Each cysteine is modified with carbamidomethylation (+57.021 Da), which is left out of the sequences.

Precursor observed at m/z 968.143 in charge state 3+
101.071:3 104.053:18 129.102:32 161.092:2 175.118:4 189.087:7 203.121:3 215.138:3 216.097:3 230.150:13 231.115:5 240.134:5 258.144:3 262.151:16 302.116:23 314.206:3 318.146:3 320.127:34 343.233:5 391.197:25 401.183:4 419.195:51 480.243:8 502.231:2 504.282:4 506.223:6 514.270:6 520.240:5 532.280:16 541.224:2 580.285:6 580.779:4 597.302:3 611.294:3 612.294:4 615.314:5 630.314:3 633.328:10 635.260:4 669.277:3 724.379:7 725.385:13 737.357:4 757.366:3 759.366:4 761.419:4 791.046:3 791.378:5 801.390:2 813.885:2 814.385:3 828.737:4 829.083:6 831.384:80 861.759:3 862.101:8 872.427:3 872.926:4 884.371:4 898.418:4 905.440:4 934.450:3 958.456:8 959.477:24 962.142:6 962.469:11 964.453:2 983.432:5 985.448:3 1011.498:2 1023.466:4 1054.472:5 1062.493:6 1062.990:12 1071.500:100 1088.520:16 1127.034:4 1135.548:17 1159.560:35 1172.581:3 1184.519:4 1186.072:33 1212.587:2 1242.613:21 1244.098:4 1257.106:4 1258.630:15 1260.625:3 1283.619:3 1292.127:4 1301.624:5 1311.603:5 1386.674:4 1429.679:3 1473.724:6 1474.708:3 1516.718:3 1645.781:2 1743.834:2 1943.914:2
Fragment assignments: 101.071 [immonium Q]; 104.053 [immonium M]; 161.092 [a2+]; 175.118 [y1+]; 189.087 [b2+]; 203.121 [int MV-CO]; 215.138 [int IT]; 216.097 [int QS]; 230.150 [int TK]; 231.115 [int MV]; 240.134 [int EK-H2O]; 258.144 [int EK]; 262.151 [y2+]; 302.116 [b3-H2O+]; 314.206 [int VIT]; 318.146 [int SMV]; 320.127 [b3+]; 343.233 [int ITK]; 391.197 [y3+]; 401.183 [b4-H2O+]; 419.195 [b4+]; 480.243 [y8++]; 504.282 [a5+]; 506.223 [y4+]; 514.270 [b5-H2O+]; 532.280 [b5+]; 541.224 [int PEGQE]; 580.285 [y10++]; 615.314 [b6-H2O+]; 633.328 [b6+]; 635.260 [y5+]; 737.357 [y13++]; 761.419 [b7+]; 801.390 [y14++]; 813.885 [b15-H2O++]; 814.385 [b15-NH3++]; 831.384 [y7+]; 872.427 [b16++]; 872.926 [b16++ iso1]; 958.456 [y17++]; 959.477 [y8+]; 962.142 [precursor-H2O+++]; 962.469 [precursor-NH3+++]; 1062.493 [y19-H2O++]; 1062.990 [y19-NH3++]; 1071.500 [y19++]; 1088.520 [y9+]; 1127.034 [y20-NH3++]; 1135.548 [y20++]; 1159.560 [y10+]; 1172.581 [b11+]; 1186.072 [y21++]; 1242.613 [y22++]; 1258.630 [y11+]; 1283.619 [b12-H2O+]; 1292.127 [y23++]; 1301.624 [b12+]; 1386.674 [y12+]; 1429.679 [b13+]; 1473.724 [y13+]; 1516.718 [b14+]; 1743.834 [b16+]; 1943.914 [b18+]
Peptide call: TSMVITKPEGQEQSQVAEKPVEDESR
Confidence in the match: 99%
Monoisotopic mass: 2901.4026 Da | Cleavages seen: 21 of 25 | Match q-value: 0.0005 | Protein match: Inter-alpha-trypsin inhibitor heavy chain H4 (ITIH4, Q3T052) | Protein positions: 590-615 | Protein's organism: Bos taurus | Neutral mass: 2901.407 Da | Residues whose order the peaks leave open: T1-S2, P8-E9, G10-Q11, P20-V21

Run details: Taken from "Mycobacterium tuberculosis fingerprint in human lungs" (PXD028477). The study's record names Homo sapiens and Mycobacterium tuberculosis H37Rv. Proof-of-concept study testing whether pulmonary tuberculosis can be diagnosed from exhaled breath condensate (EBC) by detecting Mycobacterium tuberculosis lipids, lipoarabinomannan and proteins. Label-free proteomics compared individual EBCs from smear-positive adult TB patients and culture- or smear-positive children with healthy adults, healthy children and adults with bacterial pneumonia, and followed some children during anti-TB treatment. Sample details: material: exhaled breath condensate; extract: total protein, trypsin digest. Enzyme: trypsin. Spectra from Q Exactive HF-X.